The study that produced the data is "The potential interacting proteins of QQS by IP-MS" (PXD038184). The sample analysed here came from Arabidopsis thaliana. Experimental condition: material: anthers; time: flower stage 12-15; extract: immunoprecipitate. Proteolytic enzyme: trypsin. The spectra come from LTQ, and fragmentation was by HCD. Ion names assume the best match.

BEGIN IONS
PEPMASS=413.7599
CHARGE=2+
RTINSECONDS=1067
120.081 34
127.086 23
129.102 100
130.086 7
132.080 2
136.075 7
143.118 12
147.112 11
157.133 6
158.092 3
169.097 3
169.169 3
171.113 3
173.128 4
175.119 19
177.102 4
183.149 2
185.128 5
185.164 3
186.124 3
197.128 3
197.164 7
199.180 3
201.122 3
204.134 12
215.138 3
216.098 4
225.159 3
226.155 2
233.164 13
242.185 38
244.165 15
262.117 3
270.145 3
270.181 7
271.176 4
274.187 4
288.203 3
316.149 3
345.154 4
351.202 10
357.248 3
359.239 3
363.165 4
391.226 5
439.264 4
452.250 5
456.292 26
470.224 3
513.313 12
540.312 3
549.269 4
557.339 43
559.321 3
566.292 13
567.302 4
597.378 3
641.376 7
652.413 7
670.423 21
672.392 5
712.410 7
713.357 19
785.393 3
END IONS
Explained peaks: 175.119 (y1 +R), 288.203 (y2 +L), 359.239 (y3 +A), 456.292 (y4 +P), 557.339 (y5 +T), 670.423 (y6 +L), 270.181 (b2 +[Carbamidomethyl]-VL), 158.092 (y1-17), 271.176 (y2-17), 439.264 (y4-17), 540.312 (y5-17), 129.102 (a1), 242.185 (a2), 157.133 (AL-28 internal), 169.097 (PA internal), 185.128 (AL internal), 197.128 (LT-18 internal), 215.138 (LT internal), 270.145 (TPA internal)
Peptide: [Carbamidomethyl]-VLTPALR, probability 0.85
Calculated monoisotopic mass: 825.5072 Da
Precursor mass error: -2.4 ppm
Backbone bonds with an ion: 6 of 6
Observed mass: 825.505 Da